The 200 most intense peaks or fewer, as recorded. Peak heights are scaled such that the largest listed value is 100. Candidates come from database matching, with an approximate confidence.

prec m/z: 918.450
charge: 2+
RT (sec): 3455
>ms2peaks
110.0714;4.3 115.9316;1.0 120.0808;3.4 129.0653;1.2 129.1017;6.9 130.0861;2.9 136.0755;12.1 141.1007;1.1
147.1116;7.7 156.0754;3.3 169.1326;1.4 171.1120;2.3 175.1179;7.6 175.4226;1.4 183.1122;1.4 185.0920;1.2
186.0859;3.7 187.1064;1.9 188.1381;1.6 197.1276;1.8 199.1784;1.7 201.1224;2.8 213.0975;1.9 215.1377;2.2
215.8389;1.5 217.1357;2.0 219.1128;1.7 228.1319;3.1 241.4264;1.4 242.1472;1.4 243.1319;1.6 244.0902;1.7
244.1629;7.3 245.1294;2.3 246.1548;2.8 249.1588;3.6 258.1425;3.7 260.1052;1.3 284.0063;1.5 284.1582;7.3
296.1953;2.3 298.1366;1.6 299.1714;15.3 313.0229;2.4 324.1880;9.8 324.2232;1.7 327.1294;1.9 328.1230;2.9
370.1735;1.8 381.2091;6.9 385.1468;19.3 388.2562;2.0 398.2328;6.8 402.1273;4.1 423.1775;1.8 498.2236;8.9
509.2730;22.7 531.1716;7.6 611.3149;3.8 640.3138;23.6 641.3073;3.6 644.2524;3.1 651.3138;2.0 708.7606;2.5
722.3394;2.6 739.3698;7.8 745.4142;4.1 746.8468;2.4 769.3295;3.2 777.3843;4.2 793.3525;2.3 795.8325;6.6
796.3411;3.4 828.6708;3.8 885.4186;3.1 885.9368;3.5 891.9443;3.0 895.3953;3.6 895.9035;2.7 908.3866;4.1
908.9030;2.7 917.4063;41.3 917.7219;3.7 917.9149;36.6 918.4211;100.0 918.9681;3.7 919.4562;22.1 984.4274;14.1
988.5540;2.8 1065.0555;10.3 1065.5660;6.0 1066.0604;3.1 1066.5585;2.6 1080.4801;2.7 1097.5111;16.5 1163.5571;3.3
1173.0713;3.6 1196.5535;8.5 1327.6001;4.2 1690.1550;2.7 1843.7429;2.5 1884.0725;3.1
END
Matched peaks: 110.0714 H immonium, 156.0754 y1+, 183.1122 a2+, 213.0975 y2+, 296.1953 a3+, 299.1714 internal LGQ, 324.1880 b3+, 328.1230 y3+, 381.2091 b4+, 385.1468 y4+, 498.2236 y5+, 509.2730 b5+, 611.3149 y6+, 640.3138 b6+, 722.3394 y7-H2O+, 739.3698 b7+, 984.4274 y9+, 1097.5111 y10+, 1196.5535 y11+, 1327.6001 y12+
Assignment: [Gln->pyro-Glu]-QVLGQMVIDEELLGDGH
Reliability: 99%
Not ruled out: none close
Calculated mass: 1834.8771 Da
Bonds covered: 12 of 16
Protein: Proteasome subunit beta type-4 (PSMB4, P28070)
Precursor neutral mass: 1834.885 Da
Order not shown by the fragments: Q1-L3, D9-E11

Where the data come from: Source organism: Homo sapiens. Precursor fragmentation: HCD.